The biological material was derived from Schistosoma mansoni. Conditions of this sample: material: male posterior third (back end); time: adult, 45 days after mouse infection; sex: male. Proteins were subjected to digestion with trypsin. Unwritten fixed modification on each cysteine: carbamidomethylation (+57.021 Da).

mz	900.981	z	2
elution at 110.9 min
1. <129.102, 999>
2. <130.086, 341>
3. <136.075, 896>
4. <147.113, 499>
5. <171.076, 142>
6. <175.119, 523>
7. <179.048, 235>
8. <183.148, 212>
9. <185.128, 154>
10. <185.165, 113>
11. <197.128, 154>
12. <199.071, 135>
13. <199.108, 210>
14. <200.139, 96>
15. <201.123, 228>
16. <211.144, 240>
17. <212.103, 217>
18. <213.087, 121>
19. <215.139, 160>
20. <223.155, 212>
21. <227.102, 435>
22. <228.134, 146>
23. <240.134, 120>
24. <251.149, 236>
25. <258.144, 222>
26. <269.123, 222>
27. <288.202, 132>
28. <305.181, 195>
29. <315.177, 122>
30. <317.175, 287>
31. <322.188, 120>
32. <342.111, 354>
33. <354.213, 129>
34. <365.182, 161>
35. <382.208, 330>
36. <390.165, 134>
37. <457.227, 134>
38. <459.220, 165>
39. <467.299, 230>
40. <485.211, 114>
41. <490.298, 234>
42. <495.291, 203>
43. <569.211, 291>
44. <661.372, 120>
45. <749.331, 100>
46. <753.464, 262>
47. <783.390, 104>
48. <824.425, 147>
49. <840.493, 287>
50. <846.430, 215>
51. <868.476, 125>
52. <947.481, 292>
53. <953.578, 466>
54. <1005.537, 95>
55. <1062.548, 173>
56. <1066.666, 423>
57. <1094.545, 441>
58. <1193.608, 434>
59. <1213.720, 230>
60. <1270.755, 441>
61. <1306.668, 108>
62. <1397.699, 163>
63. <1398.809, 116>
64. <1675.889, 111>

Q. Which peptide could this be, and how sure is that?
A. LPNGLIMGHAYSITSVK
Assignment confidence: fairly confident
Also possible: -

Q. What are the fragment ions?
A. 129.102 = y1-H2O+, 130.086 = y1-NH3+, 136.075 = immonium Y, 147.113 = y1+, 183.148 = a2+, 211.144 = b2+, 269.123 = internal-PNG, 354.213 = a4+, 365.182 = b4-NH3+, 382.208 = b4+, 467.299 = a5+, 495.291 = b5+, 868.476 = y8+, 1005.537 = y9+, 1062.548 = y10+, 1306.668 = y12+

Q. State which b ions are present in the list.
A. b2, b4 and b5.